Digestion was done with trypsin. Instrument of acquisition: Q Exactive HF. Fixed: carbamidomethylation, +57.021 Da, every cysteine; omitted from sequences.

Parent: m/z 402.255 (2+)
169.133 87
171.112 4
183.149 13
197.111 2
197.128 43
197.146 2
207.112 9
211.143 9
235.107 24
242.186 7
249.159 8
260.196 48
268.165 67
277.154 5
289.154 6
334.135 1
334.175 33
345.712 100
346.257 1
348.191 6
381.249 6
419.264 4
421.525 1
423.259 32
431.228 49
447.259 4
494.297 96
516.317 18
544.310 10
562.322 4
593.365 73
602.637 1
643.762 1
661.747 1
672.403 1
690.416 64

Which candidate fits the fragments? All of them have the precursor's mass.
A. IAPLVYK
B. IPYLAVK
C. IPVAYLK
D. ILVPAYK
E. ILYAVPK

C - IPVAYLK. Ion matches (b and y): 2 for A, 4 for B, 9 for C, 2 for D and 2 for E.

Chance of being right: 95%
Annotation:
169.133 PV-CO internal
171.112 VA internal
183.149 a2
197.128 PV internal
207.112 AY-CO internal
211.143 b2
235.107 AY internal
242.186 y2-H2O
249.159 YL-CO internal
260.196 y2
268.165 PVA internal
277.154 YL internal
334.175 VAY internal
345.712 y6++
348.191 AYL internal
381.249 b4
423.259 y3
431.228 PVAY internal
447.259 VAYL internal
494.297 y4
516.317 a5
544.310 b5
593.365 y5
690.416 y6